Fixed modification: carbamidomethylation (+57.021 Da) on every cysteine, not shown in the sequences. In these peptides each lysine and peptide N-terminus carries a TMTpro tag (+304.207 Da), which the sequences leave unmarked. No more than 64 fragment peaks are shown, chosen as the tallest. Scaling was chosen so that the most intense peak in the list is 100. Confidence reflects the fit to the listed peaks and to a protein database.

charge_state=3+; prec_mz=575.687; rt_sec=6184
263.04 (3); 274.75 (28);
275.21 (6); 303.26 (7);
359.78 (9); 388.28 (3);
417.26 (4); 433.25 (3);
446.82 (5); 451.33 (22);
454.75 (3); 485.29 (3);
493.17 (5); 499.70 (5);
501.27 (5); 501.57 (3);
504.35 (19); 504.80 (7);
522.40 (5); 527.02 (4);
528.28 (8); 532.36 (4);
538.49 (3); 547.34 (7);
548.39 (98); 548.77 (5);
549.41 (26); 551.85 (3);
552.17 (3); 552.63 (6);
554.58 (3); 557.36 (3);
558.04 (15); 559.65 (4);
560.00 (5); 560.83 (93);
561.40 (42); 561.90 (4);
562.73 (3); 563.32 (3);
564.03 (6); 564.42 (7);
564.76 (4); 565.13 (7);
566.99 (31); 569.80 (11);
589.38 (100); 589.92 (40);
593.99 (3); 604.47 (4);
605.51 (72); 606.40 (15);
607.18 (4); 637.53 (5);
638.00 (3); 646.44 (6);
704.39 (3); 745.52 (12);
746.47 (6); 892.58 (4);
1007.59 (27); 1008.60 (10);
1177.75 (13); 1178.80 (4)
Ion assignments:
- y1, 451.33
- y2, 548.39
- y2^2, 274.75
- y3, 605.51
- y3^2, 303.26
- y4^2, 359.78
- y5^2, 417.26
- b3, 646.44
- b4, 745.52
- b5, 892.58
- b5^2, 446.82
- b6, 1007.59
- b6^2, 504.35
- b7^2, 560.83
- b8, 1177.75
- b8^2, 589.38
- b9^2, 638.00
- prec-18^3, 569.80
- y3 isotope, 606.40
- b4 isotope, 746.47
- b6 isotope, 1008.60
- b8 isotope, 1178.80
Potential peptides: {"IVEVFDIGPK": "secure"}
Modified residues: only the fixed ones; Formula: C69[13C]14H135N13[15N]4O21; Intensity explained: 64%; Order not shown by the fragments: I1-E3

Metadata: This one is from Homo sapiens. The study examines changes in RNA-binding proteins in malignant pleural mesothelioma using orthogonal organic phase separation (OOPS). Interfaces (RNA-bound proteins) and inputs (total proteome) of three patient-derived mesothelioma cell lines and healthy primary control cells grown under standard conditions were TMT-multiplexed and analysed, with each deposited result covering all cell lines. The sample: material: cultured cells; extract: OOPS interface (RNA-bound proteins); mixed conditions: mesothelioma patient-derived cell lines 7T, 8T, 13T and healthy primary control cells. Proteolytic enzyme: trypsin. Mass spectrometer Orbitrap Fusion Lumos, fragmentation CID. MS2 resolution: low (0.5 m/z tolerance).